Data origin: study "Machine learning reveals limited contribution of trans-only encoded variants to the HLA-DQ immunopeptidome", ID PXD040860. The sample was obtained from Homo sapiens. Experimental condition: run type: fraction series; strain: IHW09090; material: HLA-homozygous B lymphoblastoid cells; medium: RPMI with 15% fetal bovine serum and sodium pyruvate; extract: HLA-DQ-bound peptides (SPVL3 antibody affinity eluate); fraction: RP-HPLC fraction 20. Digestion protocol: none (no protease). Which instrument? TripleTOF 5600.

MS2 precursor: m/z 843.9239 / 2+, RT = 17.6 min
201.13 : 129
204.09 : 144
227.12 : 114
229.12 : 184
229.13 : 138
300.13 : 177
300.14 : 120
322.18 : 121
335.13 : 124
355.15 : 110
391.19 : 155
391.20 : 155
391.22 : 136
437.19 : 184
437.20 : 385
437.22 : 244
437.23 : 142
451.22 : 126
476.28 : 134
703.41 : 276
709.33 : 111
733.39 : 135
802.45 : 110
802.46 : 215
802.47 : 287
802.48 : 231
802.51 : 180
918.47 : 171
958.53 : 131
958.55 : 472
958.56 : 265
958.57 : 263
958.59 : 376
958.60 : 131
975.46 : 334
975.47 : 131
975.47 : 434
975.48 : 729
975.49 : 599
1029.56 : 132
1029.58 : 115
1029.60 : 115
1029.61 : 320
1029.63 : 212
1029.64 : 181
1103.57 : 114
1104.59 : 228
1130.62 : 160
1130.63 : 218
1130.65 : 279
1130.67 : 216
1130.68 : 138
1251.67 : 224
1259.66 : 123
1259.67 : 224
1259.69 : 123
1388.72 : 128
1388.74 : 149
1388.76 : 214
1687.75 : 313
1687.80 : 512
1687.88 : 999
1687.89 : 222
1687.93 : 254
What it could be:
1. [Gln->pyro-Glu]-QPLDFKGNAEQSRLT (fairly high, 90%)
Modifications: cyclisation to pyroglutamate on the N-terminus
Precursor mass error: -2.4 ppm
Share of listed intensity explained: 13%
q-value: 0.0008
Protein: Antithrombin-III (SERPINC1, P41361)
Organism: Bos taurus
Precursor neutral mass: 1685.833 Da
Order not fixed by the main ion series: Q1-L3, N8-A9, E10-Q11, S12-T15
Assigned peaks: [(322.18, "b3"), (437.20, "b4"), (451.22, "y8-NH3(2+)"), (476.28, "y4"), (733.39, "y6"), (918.47, "y8"), (975.48, "y9"), (1103.57, "y10")]